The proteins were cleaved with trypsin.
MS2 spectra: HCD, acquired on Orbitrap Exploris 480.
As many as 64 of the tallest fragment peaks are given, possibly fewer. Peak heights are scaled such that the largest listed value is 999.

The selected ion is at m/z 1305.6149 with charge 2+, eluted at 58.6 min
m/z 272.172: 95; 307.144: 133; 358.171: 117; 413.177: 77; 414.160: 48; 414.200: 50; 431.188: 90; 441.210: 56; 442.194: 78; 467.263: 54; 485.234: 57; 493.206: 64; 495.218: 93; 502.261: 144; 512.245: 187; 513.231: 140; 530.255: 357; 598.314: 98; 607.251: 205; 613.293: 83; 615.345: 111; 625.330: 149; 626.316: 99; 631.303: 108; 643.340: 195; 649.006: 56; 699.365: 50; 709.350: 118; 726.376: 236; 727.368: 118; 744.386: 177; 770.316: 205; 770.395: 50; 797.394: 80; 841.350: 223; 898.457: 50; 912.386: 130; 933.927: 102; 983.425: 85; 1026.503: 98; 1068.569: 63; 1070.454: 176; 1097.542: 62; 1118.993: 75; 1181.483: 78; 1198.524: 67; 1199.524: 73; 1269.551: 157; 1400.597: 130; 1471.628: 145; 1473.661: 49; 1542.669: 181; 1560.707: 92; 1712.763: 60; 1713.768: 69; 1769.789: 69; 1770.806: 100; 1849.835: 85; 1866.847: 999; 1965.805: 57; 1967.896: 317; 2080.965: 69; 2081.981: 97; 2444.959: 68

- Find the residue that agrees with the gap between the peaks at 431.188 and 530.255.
  The step is 99.067; valine (V) has residue mass 99.068 and matches it.

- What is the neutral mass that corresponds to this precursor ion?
  M = (m/z − 1.00728) × 2 = 2609.215 Da.

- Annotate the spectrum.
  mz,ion
307.144,y(2) +C(cam)K
493.206,y(4) +AD
607.251,y(5) +N
770.316,y(6) +Y
841.350,y(7) +A
912.386,y(8) +A
983.425,y(9) +A
1070.454,y(10) +S
1198.524,y(11) +Q
1269.551,y(12) +A
1400.597,y(13) +M
1471.628,y(14) +A
1542.669,y(15) +A
1712.763,y(17) +GL
1769.789,y(18) +G
1866.847,y(19) +P
933.927,y(19)^2+
1967.896,y(20) +T
2080.965,y(21) +I
431.188,b(5)
530.255,b(6) +V
643.340,b(7) +I
744.386,b(8) +T
898.457,b(10) +PG
1068.569,b(12) +GL
1181.483,y(11)-NH3
1849.835,y(19)-NH3
413.177,b(5)-H2O
414.160,b(5)-NH3
512.245,b(6)-H2O
513.231,b(6)-NH3
625.330,b(7)-H2O
626.316,b(7)-NH3
726.376,b(8)-H2O
727.368,b(8)-NH3
502.261,a(6)
615.345,a(7)
358.171,int. GSNV
467.263,int. PGGLAA
1199.524,y(11) M+1
1713.768,y(17) M+1
1770.806,y(18) M+1
2081.981,y(21) M+1

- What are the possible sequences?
  #1 ATGSNVITPGGLAAMAQSAAAYNADC(cam)K (near certain)

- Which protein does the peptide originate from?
  Seed maturation protein PM24 (PM24, Q9SEL0, Glycine max), residues 167 to 193 (other genes whose proteins hold it: 1).

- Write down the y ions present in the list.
  y2, y4, y5, y6, y7, y8, y9, y10, y11, y12, y13, y14, y15, y17, y18, y19, y20 and y21.

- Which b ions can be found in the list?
  b5, b6, b7, b8, b10 and b12.

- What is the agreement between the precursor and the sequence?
  The m/z calculates to 1305.6180, so the error is -2.4 ppm.